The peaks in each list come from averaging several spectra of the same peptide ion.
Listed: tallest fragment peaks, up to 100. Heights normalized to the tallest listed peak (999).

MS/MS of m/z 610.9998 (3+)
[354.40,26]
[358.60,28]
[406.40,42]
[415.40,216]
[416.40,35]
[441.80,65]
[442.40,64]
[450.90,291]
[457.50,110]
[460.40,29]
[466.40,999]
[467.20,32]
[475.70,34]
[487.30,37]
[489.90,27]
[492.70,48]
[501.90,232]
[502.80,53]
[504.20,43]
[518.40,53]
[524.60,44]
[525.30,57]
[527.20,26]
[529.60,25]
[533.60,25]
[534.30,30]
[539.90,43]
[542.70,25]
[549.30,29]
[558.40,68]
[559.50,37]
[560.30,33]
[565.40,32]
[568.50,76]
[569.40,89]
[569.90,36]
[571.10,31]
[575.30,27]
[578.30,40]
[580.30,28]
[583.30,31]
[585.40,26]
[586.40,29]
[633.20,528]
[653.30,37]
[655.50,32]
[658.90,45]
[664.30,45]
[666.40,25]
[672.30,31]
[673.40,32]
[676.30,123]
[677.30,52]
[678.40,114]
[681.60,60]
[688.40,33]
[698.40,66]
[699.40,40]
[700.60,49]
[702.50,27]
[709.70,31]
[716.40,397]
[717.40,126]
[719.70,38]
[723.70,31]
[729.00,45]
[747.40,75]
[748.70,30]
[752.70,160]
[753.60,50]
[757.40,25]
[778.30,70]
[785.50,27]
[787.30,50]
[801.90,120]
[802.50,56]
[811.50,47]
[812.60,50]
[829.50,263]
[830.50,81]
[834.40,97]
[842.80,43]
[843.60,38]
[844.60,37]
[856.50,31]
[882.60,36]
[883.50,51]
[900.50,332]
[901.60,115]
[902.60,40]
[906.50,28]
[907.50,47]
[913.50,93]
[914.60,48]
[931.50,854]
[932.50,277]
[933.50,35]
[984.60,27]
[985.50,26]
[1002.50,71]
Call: QFVEVIIAPSASEEALK 99%
Share of listed intensity explained: 55% | Backbone bonds with an ion: 7 of 16 | Taxon: Escherichia coli
Labelled peaks:
b7^2	415.40
b8^2	450.90
y9^2	466.40
y10^2	501.90
b4	504.20
b11-H2O^2	569.40
y6	676.30
y6 iso1	677.30
b6	716.40
b6 iso1	717.40
y7	747.40
b7	829.50
b7 iso1	830.50
y8	834.40
b8	900.50
b8 iso1	901.60
y9-H2O	913.50
y9-H2O iso1	914.60
y9	931.50
y9 iso1	932.50
y10	1002.50

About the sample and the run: Sample source (organism): Escherichia coli. Fragmentation used: CID. Low-resolution MS/MS; allow 0.5 m/z on fragment masses.